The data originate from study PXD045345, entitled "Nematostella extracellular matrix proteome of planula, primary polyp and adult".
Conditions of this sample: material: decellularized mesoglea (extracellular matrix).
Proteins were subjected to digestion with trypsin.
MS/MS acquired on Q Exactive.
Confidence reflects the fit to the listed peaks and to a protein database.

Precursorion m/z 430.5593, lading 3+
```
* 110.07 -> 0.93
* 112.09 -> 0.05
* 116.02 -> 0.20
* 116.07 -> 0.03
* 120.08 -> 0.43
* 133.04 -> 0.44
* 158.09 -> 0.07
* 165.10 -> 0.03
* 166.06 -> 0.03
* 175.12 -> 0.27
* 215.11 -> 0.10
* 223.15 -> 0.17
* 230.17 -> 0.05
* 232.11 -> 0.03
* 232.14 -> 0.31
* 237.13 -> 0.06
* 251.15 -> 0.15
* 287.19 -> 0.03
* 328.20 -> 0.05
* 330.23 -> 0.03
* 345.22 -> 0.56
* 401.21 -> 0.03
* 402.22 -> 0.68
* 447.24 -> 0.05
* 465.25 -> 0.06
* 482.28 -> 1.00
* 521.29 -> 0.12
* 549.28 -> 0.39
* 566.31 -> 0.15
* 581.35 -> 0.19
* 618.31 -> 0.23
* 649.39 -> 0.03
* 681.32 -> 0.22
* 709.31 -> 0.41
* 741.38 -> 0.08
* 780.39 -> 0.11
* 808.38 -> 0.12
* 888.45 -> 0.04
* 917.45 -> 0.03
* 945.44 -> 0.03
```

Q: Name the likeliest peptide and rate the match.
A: (tmt)-GDFC(cam)VHIGR
Posterior probability: 0.99

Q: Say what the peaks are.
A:
immonium H: 110.07
immonium R-NH3: 112.09
immonium F: 120.08
immonium C(cam): 133.04
y1-NH3: 158.09
y1: 175.12
y2-NH3: 215.11
internal HI-CO: 223.15
intact tag: 230.17
y2: 232.14
internal VH: 237.13
internal HI: 251.15
b1: 287.19
y3-NH3: 328.20
y3: 345.22
b2: 402.22
y4-NH3: 465.25
y4: 482.28
a3: 521.29
b3: 549.28
y5: 581.35
a4: 681.32
b4: 709.31
y6: 741.38
a5: 780.39
b5: 808.38
y7: 888.45
a6: 917.45
b6: 945.44

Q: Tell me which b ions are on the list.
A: b1, b2, b3, b4, b5 and b6.